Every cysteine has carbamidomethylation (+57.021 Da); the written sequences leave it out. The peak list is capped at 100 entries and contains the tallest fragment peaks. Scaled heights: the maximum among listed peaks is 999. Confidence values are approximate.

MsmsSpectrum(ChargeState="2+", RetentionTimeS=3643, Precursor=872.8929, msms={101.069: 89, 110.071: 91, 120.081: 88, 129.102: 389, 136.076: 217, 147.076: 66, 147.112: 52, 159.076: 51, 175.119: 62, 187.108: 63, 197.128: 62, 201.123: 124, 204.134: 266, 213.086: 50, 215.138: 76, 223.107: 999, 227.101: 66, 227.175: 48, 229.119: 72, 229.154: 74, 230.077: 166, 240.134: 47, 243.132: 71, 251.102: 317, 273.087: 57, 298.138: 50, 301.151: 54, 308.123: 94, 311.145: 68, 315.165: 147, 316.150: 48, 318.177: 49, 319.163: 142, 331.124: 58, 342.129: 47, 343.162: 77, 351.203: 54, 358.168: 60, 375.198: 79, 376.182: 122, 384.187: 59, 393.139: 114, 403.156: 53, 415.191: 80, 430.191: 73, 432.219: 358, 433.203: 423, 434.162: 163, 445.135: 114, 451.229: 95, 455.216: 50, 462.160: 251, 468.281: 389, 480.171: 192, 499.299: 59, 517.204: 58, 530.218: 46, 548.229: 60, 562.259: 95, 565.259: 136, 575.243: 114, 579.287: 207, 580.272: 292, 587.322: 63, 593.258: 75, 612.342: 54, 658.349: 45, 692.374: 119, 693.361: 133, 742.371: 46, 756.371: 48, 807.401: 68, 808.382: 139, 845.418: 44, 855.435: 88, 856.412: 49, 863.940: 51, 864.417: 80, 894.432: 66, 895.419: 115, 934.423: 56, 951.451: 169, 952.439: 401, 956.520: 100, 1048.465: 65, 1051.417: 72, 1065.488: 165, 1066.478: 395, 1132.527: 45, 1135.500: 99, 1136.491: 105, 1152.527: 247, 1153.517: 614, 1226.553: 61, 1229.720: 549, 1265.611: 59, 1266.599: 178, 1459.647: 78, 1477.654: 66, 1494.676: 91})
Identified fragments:
mz,ion
147.112,y_1 +K
204.134,y_2 +G
318.177,y_3 +N
375.198,y_4 +G
432.219,y_5 +G
579.287,y_6 +F
692.374,y_7 +L
807.401,y_8 +D
894.432,y_9 +S
951.451,y_10 +G
1065.488,y_11 +N
1152.527,y_12 +S
1265.611,y_13 +L
1494.676,y_16 +GGD
251.102,b_2 +SY
308.123,b_3 +G
480.171,b_5 +GD
593.258,b_6 +L
129.102,y_1-H2O
187.108,y_2-NH3
301.151,y_3-NH3
358.168,y_4-NH3
415.191,y_5-NH3
562.259,y_6-NH3
934.423,y_10-NH3
1048.465,y_11-NH3
1135.500,y_12-NH3
1477.654,y_16-NH3
462.160,b_5-H2O
575.243,b_6-H2O
223.107,a_2
565.259,a_6
230.077,internal GGD
298.138,internal DLS-H2O
315.165,internal LSN
316.150,internal DLS
343.162,internal GGDL
393.139,internal YGGD
430.191,internal DLSN
120.081,imm(F)
136.076,imm(Y)
Match: SYGGDLSNGSDLFGGNGK
Probability: 0.99
PTMs: none | Elemental formula: C73H109N21O29 | Monoisotopic mass: 1743.7700 Da | Precursor mass error: +0.7 ppm | Explained intensity: 47% | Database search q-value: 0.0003 | Source protein: Keratin, type I cytoskeletal 20 (Krt20, Q9D312) | Residues: 61-78 | Neutral mass: 1743.771 Da

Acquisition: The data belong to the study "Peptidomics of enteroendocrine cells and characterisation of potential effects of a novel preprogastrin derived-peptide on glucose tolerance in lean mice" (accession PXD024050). Sample: Mus musculus. The analysis was done without digesting the sample with a protease. The instrument was Q Exactive.